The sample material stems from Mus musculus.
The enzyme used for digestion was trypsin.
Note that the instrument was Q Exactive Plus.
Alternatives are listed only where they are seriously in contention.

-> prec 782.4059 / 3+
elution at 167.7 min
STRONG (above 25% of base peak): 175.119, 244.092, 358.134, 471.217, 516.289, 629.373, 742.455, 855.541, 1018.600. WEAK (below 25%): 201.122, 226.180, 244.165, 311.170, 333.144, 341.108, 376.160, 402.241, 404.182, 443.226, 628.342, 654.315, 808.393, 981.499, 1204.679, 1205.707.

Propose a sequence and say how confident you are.
DQNLLSPVNC(cam)WYLLLNQVR (prob. 99%)

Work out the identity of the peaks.
y1 at 175.119, y3 at 402.241, y4 at 516.289, y5 at 629.373, y6 at 742.455, y7 at 855.541, y8 at 1018.600, y9 at 1204.679, b2 at 244.092, b3 at 358.134, b4 at 471.217, b9 at 981.499, b3-NH3 at 341.108, b6-NH3 at 654.315, a4 at 443.226, internal LS at 201.122, internal PVN at 311.170

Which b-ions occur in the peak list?
b2, b3, b4 and b9.

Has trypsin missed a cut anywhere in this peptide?
No, none.